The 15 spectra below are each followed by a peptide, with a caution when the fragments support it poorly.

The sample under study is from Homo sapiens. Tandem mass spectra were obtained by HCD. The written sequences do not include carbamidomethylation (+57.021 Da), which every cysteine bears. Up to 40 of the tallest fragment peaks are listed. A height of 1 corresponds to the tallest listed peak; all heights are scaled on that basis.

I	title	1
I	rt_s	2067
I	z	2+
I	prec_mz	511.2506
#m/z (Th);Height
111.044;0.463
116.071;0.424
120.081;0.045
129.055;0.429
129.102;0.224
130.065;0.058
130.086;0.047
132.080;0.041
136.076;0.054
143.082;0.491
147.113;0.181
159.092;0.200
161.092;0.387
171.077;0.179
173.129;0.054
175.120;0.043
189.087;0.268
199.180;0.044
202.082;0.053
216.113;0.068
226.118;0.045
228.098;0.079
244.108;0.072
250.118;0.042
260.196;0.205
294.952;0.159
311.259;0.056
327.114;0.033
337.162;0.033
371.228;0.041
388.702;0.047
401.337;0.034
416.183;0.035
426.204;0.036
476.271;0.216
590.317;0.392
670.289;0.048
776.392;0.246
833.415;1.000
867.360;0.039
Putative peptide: STGWNSELK (secure, 99%)
Bonds covered: 6 of 8
Protein match: Uncharacterized protein C9orf43 (C9orf43, Q8TAL5)
Fragment assignments: y7 (833.42) | y5 (590.32) | a2 (161.09) | b2 (189.09) | y6 (776.39) | y1-H2O (129.10) | y4 (476.27) | y2 (260.20) | imm W (159.09) | y1 (147.11) | b2-H2O (171.08) | b3-H2O (228.10) | internal GW (244.11) | internal GW-CO (216.11) | internal NS (202.08) | y1-NH3 (130.09) | y6²⁺ (388.70) | y3-H2O (371.23)

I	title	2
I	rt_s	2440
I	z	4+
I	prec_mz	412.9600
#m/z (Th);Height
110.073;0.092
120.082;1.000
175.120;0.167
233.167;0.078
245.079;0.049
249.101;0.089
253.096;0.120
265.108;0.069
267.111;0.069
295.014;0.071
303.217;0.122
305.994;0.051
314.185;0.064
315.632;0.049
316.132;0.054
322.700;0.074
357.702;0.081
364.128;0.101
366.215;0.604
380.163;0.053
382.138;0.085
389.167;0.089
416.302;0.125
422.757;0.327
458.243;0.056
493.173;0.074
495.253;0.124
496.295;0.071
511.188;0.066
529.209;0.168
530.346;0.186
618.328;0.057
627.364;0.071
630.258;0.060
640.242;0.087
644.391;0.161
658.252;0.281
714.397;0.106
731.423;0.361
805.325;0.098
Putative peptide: FEHDEFLSNNLKR (secure, 99%)
Bonds covered: 11 of 12
Protein match: Transmembrane protein 200A (TMEM200A, Q86VY9)
Fragment assignments: imm F (120.08) | y6²⁺ (366.22) | y6 (731.42) | y7²⁺ (422.76) | b5 (658.25) | y4 (530.35) | b4 (529.21) | y1 (175.12) | y5 (644.39) | y3 (416.30) | y2 (303.22) | internal HD (253.10) | y6-NH3 (714.40) | internal EHD-H2O (364.13) | b6 (805.33) | imm H (110.07) | internal EH-H2O (249.10) | b5-H2O (640.24) | internal EHD (382.14) | y6-NH3²⁺ (357.70) | y5²⁺ (322.70) | y5-NH3 (627.36) | y8²⁺ (496.30) | b4²⁺ (265.11) | internal EH (267.11) | y5-NH3²⁺ (314.19) | a5 (630.26) | y10²⁺ (618.33) | y11³⁺ (458.24) | internal DE (245.08)

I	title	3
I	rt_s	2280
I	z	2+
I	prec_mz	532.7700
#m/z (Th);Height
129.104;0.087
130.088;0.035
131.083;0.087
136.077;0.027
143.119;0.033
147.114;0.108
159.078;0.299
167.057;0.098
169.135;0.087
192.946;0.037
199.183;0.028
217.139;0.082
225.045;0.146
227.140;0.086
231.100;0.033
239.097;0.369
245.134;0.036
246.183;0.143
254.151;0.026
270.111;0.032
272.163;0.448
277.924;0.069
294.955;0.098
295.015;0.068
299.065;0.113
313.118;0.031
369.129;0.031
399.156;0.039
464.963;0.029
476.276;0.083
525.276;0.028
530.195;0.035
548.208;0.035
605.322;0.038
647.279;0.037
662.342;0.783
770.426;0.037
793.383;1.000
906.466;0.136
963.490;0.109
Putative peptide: TGLMGETEVK (secure, 99%)
Bonds covered: 8 of 9
Protein match: Transmembrane protein 200A (TMEM200A, Q86VY9)
Fragment assignments: y7 (793.38) | y6 (662.34) | b3 (272.16) | b2 (159.08) | y2 (246.18) | y8 (906.47) | y9 (963.49) | y1 (147.11) | a2 (131.08) | y1-H2O (129.10) | y4 (476.28) | internal LM-CO (217.14) | y5 (605.32) | internal LM (245.13) | y1-NH3 (130.09) | internal ET (231.10) | b3-H2O (254.15)

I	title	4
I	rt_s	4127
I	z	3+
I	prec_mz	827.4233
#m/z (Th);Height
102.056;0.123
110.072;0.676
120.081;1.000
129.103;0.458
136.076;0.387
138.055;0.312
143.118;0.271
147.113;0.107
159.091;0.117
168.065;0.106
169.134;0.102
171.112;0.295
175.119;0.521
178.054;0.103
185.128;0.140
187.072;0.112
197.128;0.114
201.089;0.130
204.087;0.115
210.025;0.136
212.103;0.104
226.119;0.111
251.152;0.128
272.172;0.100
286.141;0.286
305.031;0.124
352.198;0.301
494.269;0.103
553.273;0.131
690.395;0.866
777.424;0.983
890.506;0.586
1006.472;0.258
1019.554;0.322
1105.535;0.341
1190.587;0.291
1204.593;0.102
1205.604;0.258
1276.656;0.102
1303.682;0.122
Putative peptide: GLVNNAGHNEVVADAELSPVATFR (probable, 90%)
Bonds covered: 11 of 23
Protein match: 11-beta-hydroxysteroid dehydrogenase type 2 (HSD11B2, P80365)
Fragment assignments: imm F (120.08) | y7 (777.42) | y6 (690.40) | imm H (110.07) | y8 (890.51) | y1 (175.12) | b11 (1105.54) | y9 (1019.55) | b2 (171.11) | internal VAD (286.14) | a2 (143.12) | b10 (1006.47) | y11 (1205.60) | b11²⁺ (553.27) | imm E (102.06) | internal PV (197.13) | internal AD (187.07) | y4 (494.27) | y12 (1276.66) | internal PV-CO (169.13) | b12 (1204.59)

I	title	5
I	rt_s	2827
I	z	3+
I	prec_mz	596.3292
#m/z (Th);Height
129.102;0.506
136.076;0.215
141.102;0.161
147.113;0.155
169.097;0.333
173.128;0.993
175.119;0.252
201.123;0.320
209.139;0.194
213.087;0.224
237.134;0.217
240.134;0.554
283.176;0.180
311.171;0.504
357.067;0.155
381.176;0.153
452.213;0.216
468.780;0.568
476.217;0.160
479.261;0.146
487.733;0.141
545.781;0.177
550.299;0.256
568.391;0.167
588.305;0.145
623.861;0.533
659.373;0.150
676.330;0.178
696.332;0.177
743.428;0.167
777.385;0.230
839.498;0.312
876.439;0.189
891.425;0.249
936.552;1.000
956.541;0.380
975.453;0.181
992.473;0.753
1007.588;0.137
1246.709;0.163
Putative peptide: ETAPAAPAAAPPAEKAPVK (probable, 90%)
Bonds covered: 7 of 18
Protein match: Histone H1.2 (H1-2, P16403)
Fragment assignments: y9 (936.55) | y9²⁺ (468.78) | internal APA (240.13) | y13²⁺ (623.86) | y1-H2O (129.10) | internal APAA (311.17) | y8 (839.50) | b2-H2O (213.09) | b5-H2O (452.21) | y16²⁺ (743.43) | y13 (1246.71) | y1 (147.11) | b4-H2O (381.18) | y14²⁺ (659.37) | internal PAAPAA (479.26) | y10 (1007.59)

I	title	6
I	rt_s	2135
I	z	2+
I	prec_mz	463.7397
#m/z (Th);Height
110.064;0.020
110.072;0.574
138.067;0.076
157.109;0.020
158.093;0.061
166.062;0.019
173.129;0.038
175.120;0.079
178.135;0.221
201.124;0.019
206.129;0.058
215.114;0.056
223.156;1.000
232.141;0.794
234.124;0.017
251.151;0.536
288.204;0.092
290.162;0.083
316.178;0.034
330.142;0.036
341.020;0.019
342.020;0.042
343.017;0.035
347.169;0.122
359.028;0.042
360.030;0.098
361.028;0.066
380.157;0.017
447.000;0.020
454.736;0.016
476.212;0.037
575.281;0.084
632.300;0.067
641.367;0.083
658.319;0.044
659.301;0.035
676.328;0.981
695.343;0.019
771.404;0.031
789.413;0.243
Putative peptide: HITVEDGR (secure, 99%)
Bonds covered: 7 of 7
Protein match: Outer dynein arm-docking complex subunit 3 (ODAD3, A5D8V7)
Fragment assignments: a2 (223.16) | y6 (676.33) | y2 (232.14) | imm H (110.07) | b2 (251.15) | y7 (789.41) | y3 (347.17) | y5 (575.28) | y1 (175.12) | y1-NH3 (158.09) | y2-NH3 (215.11) | y6-H2O (658.32) | internal TV-CO (173.13) | y4 (476.21) | y3-NH3 (330.14) | y6-NH3 (659.30) | y7-H2O (771.40) | y1-H2O (157.11) | internal TV (201.12) | b6 (695.34) | prec-H2O²⁺ (454.74)

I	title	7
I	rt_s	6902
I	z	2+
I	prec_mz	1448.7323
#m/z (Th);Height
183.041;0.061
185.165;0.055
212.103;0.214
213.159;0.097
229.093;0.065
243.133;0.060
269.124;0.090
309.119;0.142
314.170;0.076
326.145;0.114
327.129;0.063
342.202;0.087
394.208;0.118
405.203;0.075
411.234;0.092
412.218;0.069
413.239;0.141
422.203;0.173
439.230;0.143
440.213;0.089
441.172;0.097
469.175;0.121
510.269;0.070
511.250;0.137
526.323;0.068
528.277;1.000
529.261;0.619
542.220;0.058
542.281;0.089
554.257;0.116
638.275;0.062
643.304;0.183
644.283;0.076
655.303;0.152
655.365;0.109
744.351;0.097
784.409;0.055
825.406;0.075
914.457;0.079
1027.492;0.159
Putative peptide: LVEALEENELTSLAEDLLGLTDPNGGLA (probable, 90%)
Bonds covered: 11 of 27
Protein match: Tumor necrosis factor receptor type 1-associated DEATH domain protein (TRADD, Q15628)
Fragment assignments: y6 (528.28) | internal PN (212.10) | y7 (643.30) | b9 (1027.49) | internal PNGGL (439.23) | b4 (413.24) | y6-NH3 (511.25) | internal PNGG (326.15) | b6 (655.37) | y8 (744.35) | b2 (213.16) | internal PNG (269.12) | b3 (342.20) | y10 (914.46) | internal EAL (314.17) | b5 (526.32) | internal NGG (229.09) | internal DPN (327.13) | internal LE (243.13) | a2 (185.17) | b7 (784.41)

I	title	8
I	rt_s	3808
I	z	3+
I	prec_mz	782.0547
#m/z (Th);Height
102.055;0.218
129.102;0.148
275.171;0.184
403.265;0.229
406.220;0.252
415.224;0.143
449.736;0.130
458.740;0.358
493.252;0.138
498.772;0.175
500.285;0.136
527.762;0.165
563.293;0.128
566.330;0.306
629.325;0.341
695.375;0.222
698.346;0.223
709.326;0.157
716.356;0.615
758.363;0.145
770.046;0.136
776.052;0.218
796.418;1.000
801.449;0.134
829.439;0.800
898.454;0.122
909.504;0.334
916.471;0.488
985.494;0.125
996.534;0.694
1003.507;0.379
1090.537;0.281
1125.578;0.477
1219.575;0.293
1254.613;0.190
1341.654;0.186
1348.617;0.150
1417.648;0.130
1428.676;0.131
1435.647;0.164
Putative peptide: RETIESLSSSEESITEYKQK (secure, 99%)
Bonds covered: 15 of 19
Protein match: Beta-casein (CSN2, P05814)
Fragment assignments: y6 (796.42) | b7 (829.44) | y8 (996.53) | b6 (716.36) | b8 (916.47) | y9 (1125.58) | b9 (1003.51) | b8²⁺ (458.74) | b5 (629.33) | y7 (909.50) | y4 (566.33) | b11 (1219.58) | b10 (1090.54) | b7-H2O²⁺ (406.22) | y3 (403.27) | b6-H2O (698.35) | y5 (695.38) | prec-H2O³⁺ (776.05) | imm E (102.06) | y10 (1254.61) | y11 (1341.65) | y2 (275.17) | y8²⁺ (498.77) | b13 (1435.65) | b13-H2O²⁺ (709.33) | b12 (1348.62) | y1-H2O (129.10) | y13²⁺ (758.36) | b7²⁺ (415.22) | b9-H2O²⁺ (493.25) | b4 (500.29) | a7 (801.45) | y12 (1428.68) | b8-H2O²⁺ (449.74) | b13-H2O (1417.65) | y9²⁺ (563.29) | b9-H2O (985.49) | b8-H2O (898.45)

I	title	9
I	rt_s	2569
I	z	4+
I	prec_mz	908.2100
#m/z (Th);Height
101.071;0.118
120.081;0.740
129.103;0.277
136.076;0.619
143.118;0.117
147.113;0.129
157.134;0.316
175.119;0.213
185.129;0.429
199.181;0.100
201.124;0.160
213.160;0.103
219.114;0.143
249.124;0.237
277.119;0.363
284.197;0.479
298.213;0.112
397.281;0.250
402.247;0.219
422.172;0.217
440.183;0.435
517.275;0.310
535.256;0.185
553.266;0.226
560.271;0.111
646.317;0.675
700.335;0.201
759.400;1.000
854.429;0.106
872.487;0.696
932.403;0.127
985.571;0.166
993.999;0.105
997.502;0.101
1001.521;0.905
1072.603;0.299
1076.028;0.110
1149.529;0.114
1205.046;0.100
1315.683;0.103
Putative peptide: GRQKDVDKEFYLFPTVFDENESLLLEDNIR (probable, 90%)
Bonds covered: 10 of 29
Protein match: Ceruloplasmin (CP, P00450)
Fragment assignments: y6 (759.40) | imm F (120.08) | y7 (872.49) | y5 (646.32) | imm Y (136.08) | internal EFY (440.18) | internal EF (277.12) | y4 (517.28) | y9 (1072.60) | internal EF-CO (249.12) | internal EFYL (553.27) | y3 (402.25) | internal EFY-H2O (422.17) | y1 (175.12) | y8 (985.57) | internal TV (201.12) | imm Q (101.07) | internal PTVFD (560.27) | y18²⁺ (1076.03) | y11 (1315.68)

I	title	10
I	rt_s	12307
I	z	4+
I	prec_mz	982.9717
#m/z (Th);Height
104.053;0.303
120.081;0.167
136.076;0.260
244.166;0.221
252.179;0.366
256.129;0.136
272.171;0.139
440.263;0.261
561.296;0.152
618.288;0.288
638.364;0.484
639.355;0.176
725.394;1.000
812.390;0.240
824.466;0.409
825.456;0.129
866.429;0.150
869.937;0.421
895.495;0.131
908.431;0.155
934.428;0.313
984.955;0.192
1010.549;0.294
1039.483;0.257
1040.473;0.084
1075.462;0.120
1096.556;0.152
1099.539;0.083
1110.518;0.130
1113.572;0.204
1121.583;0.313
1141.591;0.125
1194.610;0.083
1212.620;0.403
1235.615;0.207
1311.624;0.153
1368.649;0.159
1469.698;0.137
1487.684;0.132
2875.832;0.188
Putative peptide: GVAHNNLMAMAQETGDNLYWGSVTGSQSNAVSPTPAPR (probable, 90%)
Bonds covered: 11 of 37
Fragment assignments: y7 (725.39) | y6 (638.36) | y8 (824.47) | b18²⁺ (934.43) | imm M (104.05) | y4 (440.26) | imm Y (136.08) | b10 (1039.48) | b9 (908.43) | y11 (1096.56) | y2 (272.17) | y9 (895.50) | b11 (1110.52)

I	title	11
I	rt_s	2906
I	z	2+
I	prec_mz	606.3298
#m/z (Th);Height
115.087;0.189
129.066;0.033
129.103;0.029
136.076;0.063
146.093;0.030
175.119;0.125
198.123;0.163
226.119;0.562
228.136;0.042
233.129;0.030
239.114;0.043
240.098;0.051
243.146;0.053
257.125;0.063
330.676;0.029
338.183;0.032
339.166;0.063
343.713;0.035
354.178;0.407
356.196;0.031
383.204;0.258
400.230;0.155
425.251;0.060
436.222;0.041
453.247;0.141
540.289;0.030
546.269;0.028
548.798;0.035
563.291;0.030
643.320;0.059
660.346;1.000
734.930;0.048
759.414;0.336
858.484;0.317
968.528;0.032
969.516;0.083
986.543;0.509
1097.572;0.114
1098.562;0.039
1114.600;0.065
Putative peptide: PQQVVPYPQR (secure, 99%)
Bonds covered: 8 of 9
Protein match: Beta-casein (CSN2, P05814)
Fragment assignments: y5 (660.35) | b2 (226.12) | y8 (986.54) | b3 (354.18) | y6 (759.41) | y7 (858.48) | y3-NH3 (383.20) | a2 (198.12) | y3 (400.23) | b4 (453.25) | y1 (175.12) | y9-NH3 (1097.57) | y8-NH3 (969.52) | y9 (1114.60) | internal QQ (257.13) | imm Y (136.08) | a4 (425.25) | y5-NH3 (643.32) | internal QV (228.14) | b4-NH3 (436.22) | y4 (563.29) | y5²⁺ (330.68) | y4-NH3 (546.27)

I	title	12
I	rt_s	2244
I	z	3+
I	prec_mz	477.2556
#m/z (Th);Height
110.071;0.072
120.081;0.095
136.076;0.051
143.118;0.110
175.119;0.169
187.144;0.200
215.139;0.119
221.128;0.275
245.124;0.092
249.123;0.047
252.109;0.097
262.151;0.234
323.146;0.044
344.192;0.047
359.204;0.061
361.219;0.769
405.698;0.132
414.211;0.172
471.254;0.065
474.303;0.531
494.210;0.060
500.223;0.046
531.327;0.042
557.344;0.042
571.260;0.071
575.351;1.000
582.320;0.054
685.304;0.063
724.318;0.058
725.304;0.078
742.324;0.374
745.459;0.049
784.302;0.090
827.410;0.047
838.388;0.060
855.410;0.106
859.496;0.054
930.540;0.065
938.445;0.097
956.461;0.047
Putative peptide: TFNHANGLTLVSR (secure, 99%)
Bonds covered: 10 of 12
Fragment assignments: y5 (575.35) | y3 (361.22) | y4 (474.30) | b7 (742.32) | a2 (221.13) | y2 (262.15) | internal LT-CO (187.14) | y1 (175.12) | internal LT (215.14) | b8 (855.41) | internal NH (252.11) | b9-H2O (938.45) | imm F (120.08) | y2-NH3 (245.12) | b7-NH3 (725.30) | imm H (110.07) | b5 (571.26) | y9 (930.54) | prec-H2O³⁺ (471.25) | b6 (685.30) | b8-NH3 (838.39) | b7-H2O (724.32) | y11-H2O²⁺ (582.32) | y8 (859.50) | y7 (745.46) | a8 (827.41) | b2 (249.12) | y3-NH3 (344.19) | b9 (956.46) | b4 (500.22) | internal NHA (323.15) | y5-H2O (557.34)

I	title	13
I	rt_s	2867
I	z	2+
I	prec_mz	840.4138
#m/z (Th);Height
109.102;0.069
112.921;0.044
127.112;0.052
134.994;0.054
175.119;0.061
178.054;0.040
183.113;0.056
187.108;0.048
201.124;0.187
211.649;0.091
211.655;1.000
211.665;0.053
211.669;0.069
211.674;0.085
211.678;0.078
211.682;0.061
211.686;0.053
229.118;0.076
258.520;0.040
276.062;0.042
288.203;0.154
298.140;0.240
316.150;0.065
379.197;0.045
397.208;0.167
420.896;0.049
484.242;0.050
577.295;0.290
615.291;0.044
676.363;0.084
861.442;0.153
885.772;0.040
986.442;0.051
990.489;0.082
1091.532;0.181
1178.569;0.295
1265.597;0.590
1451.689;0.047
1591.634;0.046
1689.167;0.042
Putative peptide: EVSVSSTENAVSSDLR (secure, 99%)
Bonds covered: 11 of 15
Protein match: Zinc finger and BTB domain-containing protein 38 (ZBTB38, Q8NAP3)
Fragment assignments: y12 (1265.60) | y11 (1178.57) | y5 (577.30) | b3-H2O (298.14) | a2 (201.12) | y10 (1091.53) | b4-H2O (397.21) | y2 (288.20) | y8 (861.44) | y6 (676.36) | y9 (990.49) | b2 (229.12) | b3 (316.15) | y1 (175.12) | b10-H2O (986.44) | b5-H2O (484.24) | internal VS (187.11) | y14 (1451.69)

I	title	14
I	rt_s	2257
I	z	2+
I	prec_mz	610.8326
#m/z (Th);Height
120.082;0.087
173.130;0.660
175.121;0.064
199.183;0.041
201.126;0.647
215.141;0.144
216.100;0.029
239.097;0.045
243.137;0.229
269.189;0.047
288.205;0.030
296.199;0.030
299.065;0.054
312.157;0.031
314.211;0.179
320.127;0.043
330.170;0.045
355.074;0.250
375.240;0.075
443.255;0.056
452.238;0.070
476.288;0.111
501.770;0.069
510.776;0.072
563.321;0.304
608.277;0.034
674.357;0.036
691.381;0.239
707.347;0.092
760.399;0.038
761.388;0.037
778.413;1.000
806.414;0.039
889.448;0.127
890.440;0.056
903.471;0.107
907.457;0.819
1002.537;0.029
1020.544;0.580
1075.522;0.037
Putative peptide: SLLESQSTSLR (secure, 99%)
Bonds covered: 9 of 10
Protein match: Leucine rich adaptor protein 1-like (LURAP1L, Q8IV03)
Fragment assignments: y7 (778.41) | y8 (907.46) | a2 (173.13) | b2 (201.13) | y9 (1020.54) | y5 (563.32) | y6 (691.38) | internal LE (243.14) | b3 (314.21) | internal LE-CO (215.14) | y8-H2O (889.45) | y4 (476.29) | y3 (375.24) | y9²⁺ (510.78) | y9-H2O²⁺ (501.77) | y1 (175.12) | b4 (443.26) | internal LES (330.17) | y7-H2O (760.40) | y7-NH3 (761.39) | y6-NH3 (674.36) | internal LES-H2O (312.16) | b3-H2O (296.20) | y2 (288.21) | y9-H2O (1002.54) | internal SQ (216.10)

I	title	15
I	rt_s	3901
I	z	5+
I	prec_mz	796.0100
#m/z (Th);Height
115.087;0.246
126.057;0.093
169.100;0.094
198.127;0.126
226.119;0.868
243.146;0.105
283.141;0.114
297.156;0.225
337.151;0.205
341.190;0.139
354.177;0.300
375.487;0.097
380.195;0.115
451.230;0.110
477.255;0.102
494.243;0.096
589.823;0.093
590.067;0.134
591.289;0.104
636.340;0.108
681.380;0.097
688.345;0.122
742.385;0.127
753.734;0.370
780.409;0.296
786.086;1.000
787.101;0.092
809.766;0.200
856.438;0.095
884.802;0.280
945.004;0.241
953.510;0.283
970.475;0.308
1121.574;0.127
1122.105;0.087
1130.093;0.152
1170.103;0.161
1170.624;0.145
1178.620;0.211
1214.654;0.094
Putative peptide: PQGPPPPAGGNPQQPQAPPAGQPQGPPRPPQGGRPSRPPQ selected as M+1 (favoured, 70%); or PQGPPPPAGGNPQQPQ(deam)APPAGQPQGPPRPPQGGRPSRPPQ (outside chance, 5%); or PQGPPPPAGGNPQ(deam)QPQAPPAGQPQGPPRPPQGGRPSRPPQ (outside chance, 5%); or PQGPPPPAGGNPQQ(deam)PQAPPAGQPQGPPRPPQGGRPSRPPQ (outside chance, 5%)
Fragment assignments, taking the likeliest candidate: y23³⁺ (786.09) | b2 (226.12) | y22³⁺ (753.73) | b11 (970.48) | internal PQQ (354.18) | y18²⁺ (953.51) | y26³⁺ (884.80) | y18-NH3²⁺ (945.00) | internal PQA (297.16) | y23²⁺ (1178.62) | y24³⁺ (809.77) | y23-NH3²⁺ (1170.10) | y22²⁺ (1130.09) | y6²⁺ (341.19) | y22-NH3²⁺ (1121.57) | b8 (742.39) | a2 (198.13) | b4 (380.20) | b3 (283.14) | internal PQQP (451.23) | y13³⁺ (477.26) | y6 (681.38) | b10 (856.44)